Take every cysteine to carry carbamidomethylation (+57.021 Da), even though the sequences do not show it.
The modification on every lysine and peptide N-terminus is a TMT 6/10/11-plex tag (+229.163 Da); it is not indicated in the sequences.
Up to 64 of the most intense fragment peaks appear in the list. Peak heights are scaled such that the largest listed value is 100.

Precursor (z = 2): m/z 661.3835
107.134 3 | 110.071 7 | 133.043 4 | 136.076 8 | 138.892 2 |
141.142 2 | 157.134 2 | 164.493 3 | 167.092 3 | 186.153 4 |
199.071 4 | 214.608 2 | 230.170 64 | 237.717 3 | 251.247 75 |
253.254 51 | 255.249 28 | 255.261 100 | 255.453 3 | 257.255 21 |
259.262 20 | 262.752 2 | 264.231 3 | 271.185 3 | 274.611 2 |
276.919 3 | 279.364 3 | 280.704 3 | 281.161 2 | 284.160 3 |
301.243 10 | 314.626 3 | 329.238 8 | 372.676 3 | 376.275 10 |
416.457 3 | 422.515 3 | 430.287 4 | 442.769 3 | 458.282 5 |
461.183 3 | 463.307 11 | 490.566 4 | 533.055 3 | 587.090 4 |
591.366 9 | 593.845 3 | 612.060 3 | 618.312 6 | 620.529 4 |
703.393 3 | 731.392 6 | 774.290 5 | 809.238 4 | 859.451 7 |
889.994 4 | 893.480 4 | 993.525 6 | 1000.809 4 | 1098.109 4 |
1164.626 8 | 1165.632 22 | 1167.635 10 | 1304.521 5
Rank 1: VECLQSK, probability 0.90
Monoisotopic mass: 1320.7477 Da
Bond coverage: 6 of 6
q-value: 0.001
Protein's organism: Mytilus galloprovincialis
Measured neutral mass: 1320.752 Da
Residues the ladder does not order: none
Explained peaks: y1 +K (376.275); y2 +S (463.307); y3 +Q (591.366); y6 +ECL (993.525); b1 +V (329.238); b2 +E (458.282); b3 +C (618.312); b4 +L (731.392); b5 +Q (859.451); a1 (301.243); a2 (430.287); imm(C(cam)) (133.043); whole tag (230.170)

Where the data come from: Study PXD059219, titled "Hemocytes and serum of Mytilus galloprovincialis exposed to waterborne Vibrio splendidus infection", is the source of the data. Sample from Mytilus galloprovincialis. The sample: run type: fraction series; material: hemocytes; tmt mix: 5 control and 5 Vibrio splendidus infected pools; fraction: high pH fraction 5. The peptides come from proteins digested with trypsin. Spectra from LTQ Orbitrap Elite.